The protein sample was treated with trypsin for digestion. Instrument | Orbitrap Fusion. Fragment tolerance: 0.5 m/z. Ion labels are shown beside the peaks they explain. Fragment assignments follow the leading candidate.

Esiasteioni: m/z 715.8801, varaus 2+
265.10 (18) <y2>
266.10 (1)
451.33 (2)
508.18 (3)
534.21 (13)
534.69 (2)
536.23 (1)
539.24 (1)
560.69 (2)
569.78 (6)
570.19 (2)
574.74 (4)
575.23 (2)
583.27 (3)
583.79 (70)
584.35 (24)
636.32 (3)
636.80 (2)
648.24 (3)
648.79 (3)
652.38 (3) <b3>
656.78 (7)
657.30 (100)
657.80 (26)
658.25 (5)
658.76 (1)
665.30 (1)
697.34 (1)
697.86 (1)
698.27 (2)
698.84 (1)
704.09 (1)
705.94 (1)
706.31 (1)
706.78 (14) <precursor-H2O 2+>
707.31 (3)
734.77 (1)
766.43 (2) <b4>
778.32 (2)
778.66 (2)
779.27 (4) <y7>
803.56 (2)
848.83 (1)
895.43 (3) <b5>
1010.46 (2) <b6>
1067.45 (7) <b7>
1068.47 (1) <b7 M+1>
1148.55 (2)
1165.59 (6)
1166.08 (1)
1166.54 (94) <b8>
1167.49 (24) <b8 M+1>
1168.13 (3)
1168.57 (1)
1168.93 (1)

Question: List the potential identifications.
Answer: (+304.21)-SFLNEDGVFV
ID confidence: 99%

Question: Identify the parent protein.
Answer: Inactive ribonuclease-like protein 9 (RNASE9, Q7YRH3), residues 192 to 201; the same sequence is also encoded elsewhere (other genes: 4).